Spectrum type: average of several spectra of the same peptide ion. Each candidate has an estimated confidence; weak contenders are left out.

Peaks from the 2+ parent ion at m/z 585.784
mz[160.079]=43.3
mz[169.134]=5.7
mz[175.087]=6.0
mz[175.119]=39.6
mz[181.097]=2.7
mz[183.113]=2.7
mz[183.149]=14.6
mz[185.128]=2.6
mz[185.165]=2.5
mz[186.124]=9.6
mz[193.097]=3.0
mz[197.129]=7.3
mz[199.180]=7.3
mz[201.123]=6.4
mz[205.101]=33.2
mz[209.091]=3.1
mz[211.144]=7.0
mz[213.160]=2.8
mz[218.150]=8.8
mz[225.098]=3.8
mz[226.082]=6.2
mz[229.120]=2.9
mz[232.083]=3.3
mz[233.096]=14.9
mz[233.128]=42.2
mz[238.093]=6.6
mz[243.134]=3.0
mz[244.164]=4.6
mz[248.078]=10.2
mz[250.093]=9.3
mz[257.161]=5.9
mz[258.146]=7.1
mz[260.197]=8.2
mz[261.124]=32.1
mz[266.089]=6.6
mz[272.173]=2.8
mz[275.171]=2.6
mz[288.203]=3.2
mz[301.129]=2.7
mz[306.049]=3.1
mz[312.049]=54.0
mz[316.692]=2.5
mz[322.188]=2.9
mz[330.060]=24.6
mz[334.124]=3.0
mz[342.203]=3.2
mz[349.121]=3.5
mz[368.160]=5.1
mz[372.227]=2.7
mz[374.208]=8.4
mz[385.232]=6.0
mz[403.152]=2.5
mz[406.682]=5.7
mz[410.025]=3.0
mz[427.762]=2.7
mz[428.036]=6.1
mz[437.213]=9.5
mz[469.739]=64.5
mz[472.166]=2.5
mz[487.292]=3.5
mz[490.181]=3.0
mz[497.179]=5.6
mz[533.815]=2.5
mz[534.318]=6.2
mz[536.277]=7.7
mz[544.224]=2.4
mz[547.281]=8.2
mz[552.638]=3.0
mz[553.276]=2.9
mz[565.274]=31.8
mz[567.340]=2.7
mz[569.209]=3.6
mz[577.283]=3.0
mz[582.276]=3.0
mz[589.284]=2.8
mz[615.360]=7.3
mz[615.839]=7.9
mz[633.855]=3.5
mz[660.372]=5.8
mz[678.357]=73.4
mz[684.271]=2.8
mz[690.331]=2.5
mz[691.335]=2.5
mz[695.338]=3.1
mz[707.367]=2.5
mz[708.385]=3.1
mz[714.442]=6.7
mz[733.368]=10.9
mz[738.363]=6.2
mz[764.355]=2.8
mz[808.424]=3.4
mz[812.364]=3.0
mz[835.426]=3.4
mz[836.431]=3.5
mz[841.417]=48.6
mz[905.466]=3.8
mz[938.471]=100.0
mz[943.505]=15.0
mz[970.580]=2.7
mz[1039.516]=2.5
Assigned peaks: y7 at 938.47; y5 at 678.36; y7^2 at 469.74; y6 at 841.42; internal PY-CO at 233.13; y1 at 175.12; a2 at 205.10; internal PY at 261.12; y4 at 565.27; b2 at 233.10; y3 at 437.21; internal PYL at 374.21; internal PYLQFD at 764.36; y8 at 1039.52
Putative peptide: MTPYLQFDR
Chance of being right: 0.99
Modified residues: none
Explained intensity: 49%
Bonds covered: 7 of 8
Organism: Escherichia coli
Residues whose order the peaks leave open: F7-D8

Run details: Sample: Escherichia coli. The technique used to fragment the peptides was HCD.